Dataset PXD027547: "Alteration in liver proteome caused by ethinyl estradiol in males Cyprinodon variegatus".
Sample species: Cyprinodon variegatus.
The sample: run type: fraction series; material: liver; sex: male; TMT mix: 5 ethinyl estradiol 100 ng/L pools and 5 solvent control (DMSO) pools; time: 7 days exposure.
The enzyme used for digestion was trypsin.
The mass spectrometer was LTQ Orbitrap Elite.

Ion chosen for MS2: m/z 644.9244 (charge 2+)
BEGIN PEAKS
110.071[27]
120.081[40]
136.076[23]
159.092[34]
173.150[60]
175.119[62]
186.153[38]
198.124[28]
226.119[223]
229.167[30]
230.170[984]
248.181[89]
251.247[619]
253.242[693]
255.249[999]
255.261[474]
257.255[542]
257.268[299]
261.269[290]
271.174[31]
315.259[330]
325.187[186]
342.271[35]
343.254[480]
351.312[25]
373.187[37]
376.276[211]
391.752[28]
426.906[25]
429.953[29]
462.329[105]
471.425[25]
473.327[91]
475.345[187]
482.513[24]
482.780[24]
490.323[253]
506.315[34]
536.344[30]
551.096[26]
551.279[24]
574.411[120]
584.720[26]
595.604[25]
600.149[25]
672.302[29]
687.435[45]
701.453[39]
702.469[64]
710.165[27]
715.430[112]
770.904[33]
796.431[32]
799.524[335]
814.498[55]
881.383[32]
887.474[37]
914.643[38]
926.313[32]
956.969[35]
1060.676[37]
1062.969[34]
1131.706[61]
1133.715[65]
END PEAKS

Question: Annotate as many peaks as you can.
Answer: 230.170 whole tag, 343.254 b1, 799.524 y5, 315.259 a1, 490.323 b2, 376.276 y1, 475.345 y2, 325.187 int. PQV, 574.411 y3, 715.430 b4, 462.329 a2, 702.469 y4, 814.498 b5, 687.435 a4, 120.081 imm F, 373.187 int. FPQ, 391.752 y5-NH3^2+

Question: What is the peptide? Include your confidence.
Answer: (tmt)-LFPQVVK(tmt) (0.99)

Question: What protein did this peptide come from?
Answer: Fructose-bisphosphate aldolase (A0A3Q2EIU3), residues 93 to 99 (shared; other genes: 1).

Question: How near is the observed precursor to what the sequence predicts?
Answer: The calculated value is m/z 644.9233, and the resulting error is +1.7 ppm.

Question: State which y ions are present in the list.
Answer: y1, y2, y3, y4 and y5.

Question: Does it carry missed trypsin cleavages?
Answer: Missed sites: 0.